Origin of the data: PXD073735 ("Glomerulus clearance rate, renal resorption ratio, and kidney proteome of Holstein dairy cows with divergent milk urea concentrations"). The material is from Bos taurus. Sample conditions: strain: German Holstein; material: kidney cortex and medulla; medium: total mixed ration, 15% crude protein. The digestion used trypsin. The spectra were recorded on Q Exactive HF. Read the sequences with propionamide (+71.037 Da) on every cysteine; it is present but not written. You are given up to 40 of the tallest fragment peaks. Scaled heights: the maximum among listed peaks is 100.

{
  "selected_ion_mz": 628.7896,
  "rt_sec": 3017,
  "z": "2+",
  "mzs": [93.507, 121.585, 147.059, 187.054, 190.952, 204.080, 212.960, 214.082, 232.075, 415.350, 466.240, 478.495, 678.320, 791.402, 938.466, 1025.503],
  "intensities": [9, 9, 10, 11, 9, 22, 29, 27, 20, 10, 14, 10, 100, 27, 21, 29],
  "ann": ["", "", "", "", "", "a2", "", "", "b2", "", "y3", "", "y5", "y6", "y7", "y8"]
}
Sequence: GCSFLPDQYR
Est. probability: 0.99
Other possibilities: none close
Bond coverage: 5 of 9
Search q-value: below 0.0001
Taxon: Bos taurus
Order not shown by the fragments: G1-C2, P6-D7, Q8-R10